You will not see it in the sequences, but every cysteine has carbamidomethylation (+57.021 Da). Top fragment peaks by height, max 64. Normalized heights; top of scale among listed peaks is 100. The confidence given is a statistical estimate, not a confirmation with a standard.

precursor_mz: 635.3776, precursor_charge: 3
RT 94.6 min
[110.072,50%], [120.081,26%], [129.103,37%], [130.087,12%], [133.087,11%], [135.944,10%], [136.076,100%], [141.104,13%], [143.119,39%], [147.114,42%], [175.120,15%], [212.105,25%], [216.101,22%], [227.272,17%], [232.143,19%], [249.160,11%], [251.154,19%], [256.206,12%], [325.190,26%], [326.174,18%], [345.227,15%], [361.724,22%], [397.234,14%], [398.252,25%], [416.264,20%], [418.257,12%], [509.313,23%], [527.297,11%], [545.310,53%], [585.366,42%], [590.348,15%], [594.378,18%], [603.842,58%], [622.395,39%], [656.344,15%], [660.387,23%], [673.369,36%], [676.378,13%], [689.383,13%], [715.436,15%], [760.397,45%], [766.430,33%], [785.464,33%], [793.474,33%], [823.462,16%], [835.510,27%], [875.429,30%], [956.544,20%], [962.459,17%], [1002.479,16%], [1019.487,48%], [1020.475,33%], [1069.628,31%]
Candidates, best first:
1) RGLAPVQAYLHIPDIIK, probability 99%
Modifications: none
Mass error: +3.5 ppm
Bonds covered: 10 of 16
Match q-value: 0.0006
Source protein: Pyruvate carboxylase, mitochondrial (PC, P11498)
Observed mass: 1903.111 Da
Order not shown by the fragments: R1-A4, P5-V6, P13-D14
Interpreted peaks:
[110.072,50%] [imm. H], [120.081,26%] [?], [129.103,37%] [y1-H2O], [130.087,12%] [y1-NH3], [133.087,11%] [?], [135.944,10%] [?], [136.076,100%] [imm. Y], [141.104,13%] [?], [143.119,39%] [?], [147.114,42%] [y1], [175.120,15%] [?], [212.105,25%] [?], [216.101,22%] [?], [227.272,17%] [?], [232.143,19%] [?], [249.160,11%] [?], [251.154,19%] [LH internal], [256.206,12%] [?], [325.190,26%] [PVQ internal], [326.174,18%] [IPD internal], [345.227,15%] [?], [361.724,22%] [b7++], [397.234,14%] [b8++], [398.252,25%] [b4], [416.264,20%] [?], [418.257,12%] [y7++], [509.313,23%] [?], [527.297,11%] [?], [545.310,53%] [?], [585.366,42%] [y5], [590.348,15%] [?], [594.378,18%] [b6], [603.842,58%] [b11++], [622.395,39%] [?], [656.344,15%] [?], [660.387,23%] [b12++], [673.369,36%] [?], [676.378,13%] [?], [689.383,13%] [?], [715.436,15%] [?], [760.397,45%] [?], [766.430,33%] [b14++], [785.464,33%] [?], [793.474,33%] [b8], [823.462,16%] [?], [835.510,27%] [y7], [875.429,30%] [?], [956.544,20%] [b9], [962.459,17%] [?], [1002.479,16%] [?], [1019.487,48%] [?], [1020.475,33%] [?], [1069.628,31%] [b10]

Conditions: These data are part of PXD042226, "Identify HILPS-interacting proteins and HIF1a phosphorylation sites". Source species: Homo sapiens. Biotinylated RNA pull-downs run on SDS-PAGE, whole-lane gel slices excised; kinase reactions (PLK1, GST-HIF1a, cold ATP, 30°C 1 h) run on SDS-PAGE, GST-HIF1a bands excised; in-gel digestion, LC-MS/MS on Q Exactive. The sample: material: RNA pull-down eluate; treatment: bait: biotinylated antisense HILPS RNA (control). Enzyme used for proteolysis: trypsin. Recorded with HCD fragmentation (instrument: Q Exactive).